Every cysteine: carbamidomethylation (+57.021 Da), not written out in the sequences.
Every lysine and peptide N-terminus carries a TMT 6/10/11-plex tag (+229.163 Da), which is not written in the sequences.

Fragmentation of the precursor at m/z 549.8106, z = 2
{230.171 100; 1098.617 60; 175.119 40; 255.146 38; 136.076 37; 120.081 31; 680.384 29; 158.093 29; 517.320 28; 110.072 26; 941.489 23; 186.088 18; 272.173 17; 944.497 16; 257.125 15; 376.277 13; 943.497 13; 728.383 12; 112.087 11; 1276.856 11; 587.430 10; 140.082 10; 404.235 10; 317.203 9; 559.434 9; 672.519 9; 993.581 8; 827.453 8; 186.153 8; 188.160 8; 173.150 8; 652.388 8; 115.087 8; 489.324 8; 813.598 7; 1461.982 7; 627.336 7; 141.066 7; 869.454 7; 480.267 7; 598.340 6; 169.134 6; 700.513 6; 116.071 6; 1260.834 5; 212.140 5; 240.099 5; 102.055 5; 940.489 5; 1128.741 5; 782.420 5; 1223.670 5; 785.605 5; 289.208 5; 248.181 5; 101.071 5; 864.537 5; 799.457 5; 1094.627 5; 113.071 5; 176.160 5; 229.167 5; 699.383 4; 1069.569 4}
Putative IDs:
#1 SSLYFPR 80%
#2 SYFTVPR 20%
More than one sequence is compatible with the scan.
Observed mass: 1097.607 Da
Peaks accounted for (top candidate):
y1: 175.119
y2: 272.173
y6: 782.420
b1: 317.203
b2: 404.235
b3: 517.320
b4: 680.384
b5: 827.453
y1-NH3: 158.093
y2-NH3: 255.146
a1: 289.208
a3: 489.324
a4: 652.388
a5: 799.457
parent: 1098.617
immonium R-NH3: 112.087
immonium F: 120.081
immonium Y: 136.076
cleaved tag: 230.171

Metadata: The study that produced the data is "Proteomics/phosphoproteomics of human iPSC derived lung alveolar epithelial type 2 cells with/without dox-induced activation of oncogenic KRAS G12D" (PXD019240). Sampled organism(s): Homo sapiens. Conditions of this sample: strain: iPSC line with NKX2-1 GFP and SFTPC tdTomato reporters; material: iPSC-derived alveolar epithelial type 2 cells; genotype: doxycycline-inducible KRAS G12D in AAVS1; extract: whole proteome; tmt mix: doxycycline vs vehicle. The digest was prepared with trypsin. Mass spectrometer: Q Exactive HF-X. Multiply charged fragments may be listed at their singly charged m/z, since the data were charge-deconvoluted.